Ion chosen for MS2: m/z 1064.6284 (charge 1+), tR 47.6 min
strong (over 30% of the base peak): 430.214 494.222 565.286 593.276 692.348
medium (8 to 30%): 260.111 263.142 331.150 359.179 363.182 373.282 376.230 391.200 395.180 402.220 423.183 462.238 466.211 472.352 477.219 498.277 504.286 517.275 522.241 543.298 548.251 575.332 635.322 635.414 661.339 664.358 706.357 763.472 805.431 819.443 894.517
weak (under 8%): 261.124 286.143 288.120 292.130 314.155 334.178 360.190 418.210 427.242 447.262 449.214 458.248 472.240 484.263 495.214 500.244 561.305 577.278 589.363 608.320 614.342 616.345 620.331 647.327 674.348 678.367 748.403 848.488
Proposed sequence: AVMGAYVLLK (confident)
Chemical formula: C50H85N11O12S; Error: +10.5 ppm; Share of listed intensity explained: 52%; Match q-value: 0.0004; Observed mass: 1063.621 Da
Fragment ions: 373.282 y3 | 472.352 y4 | 635.414 y5 | 763.472 y7 | 894.517 y8 | 359.179 b4 | 430.214 b5 | 593.276 b6 | 692.348 b7 | 805.431 b8 | 402.220 a5 | 565.286 a6 | 664.358 a7 | 260.111 int MGA | 292.130 int GAY | 334.178 int AYV | 376.230 int YVL | 391.200 int GAYV | 447.262 int AYVL

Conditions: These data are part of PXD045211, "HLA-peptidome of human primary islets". Taxonomy: Homo sapiens. Sample conditions: material: pancreatic islets; clinical group: non-diabetic donor; treatment: none (untreated); extract: HLA class I-bound peptides (W6/32 immunoprecipitation). Peptides analyzed as is, no protease digest. Acquisition was done on timsTOF SCP.